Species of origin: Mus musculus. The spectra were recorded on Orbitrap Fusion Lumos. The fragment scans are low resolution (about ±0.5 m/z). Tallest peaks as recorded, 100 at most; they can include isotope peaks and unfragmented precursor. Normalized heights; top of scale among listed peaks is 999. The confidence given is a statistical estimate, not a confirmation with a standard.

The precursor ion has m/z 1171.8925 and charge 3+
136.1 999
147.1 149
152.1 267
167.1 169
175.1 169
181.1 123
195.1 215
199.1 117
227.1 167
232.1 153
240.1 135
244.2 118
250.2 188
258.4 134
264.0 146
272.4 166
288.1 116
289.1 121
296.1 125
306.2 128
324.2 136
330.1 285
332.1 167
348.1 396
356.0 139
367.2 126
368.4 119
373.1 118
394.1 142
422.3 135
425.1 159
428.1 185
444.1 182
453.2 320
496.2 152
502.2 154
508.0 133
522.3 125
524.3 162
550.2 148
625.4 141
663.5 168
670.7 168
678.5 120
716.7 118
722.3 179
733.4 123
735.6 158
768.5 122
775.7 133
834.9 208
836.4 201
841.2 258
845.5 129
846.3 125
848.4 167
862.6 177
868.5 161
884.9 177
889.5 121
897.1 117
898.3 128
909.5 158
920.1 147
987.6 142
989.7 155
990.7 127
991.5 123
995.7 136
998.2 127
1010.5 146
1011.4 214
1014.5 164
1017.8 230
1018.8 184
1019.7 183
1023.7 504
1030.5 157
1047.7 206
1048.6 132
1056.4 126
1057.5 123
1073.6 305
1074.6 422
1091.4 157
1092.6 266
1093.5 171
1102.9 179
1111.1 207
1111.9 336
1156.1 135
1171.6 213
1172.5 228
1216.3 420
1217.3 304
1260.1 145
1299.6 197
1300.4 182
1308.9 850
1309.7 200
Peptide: unassigned